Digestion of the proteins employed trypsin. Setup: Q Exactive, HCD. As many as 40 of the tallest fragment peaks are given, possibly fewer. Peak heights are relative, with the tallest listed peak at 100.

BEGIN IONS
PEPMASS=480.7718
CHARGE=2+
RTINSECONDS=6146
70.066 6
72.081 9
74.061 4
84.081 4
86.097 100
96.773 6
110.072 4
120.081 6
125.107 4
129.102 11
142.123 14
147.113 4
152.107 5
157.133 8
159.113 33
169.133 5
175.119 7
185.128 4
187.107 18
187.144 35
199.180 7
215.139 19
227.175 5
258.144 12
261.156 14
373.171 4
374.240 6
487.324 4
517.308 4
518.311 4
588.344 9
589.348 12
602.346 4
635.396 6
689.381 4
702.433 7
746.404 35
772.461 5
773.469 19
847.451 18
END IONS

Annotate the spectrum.
y1 +K at 147.11; y2 +N at 261.16; y3 +L at 374.24; y4 +L at 487.32; y5 +D at 602.35; y6 +S at 689.38; y7 +G at 746.40; y8 +T at 847.45; b2 +LT at 215.14; y1-H2O at 129.10; a2 at 187.14; internal LL-CO at 199.18; internal LL at 227.18; internal GSDL at 373.17; immonium T at 74.06; immonium K-NH3 at 84.08; immonium L/I at 86.10

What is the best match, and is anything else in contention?
LTGSDLLNK
Certainty: 99%
Other possibilities: nothing close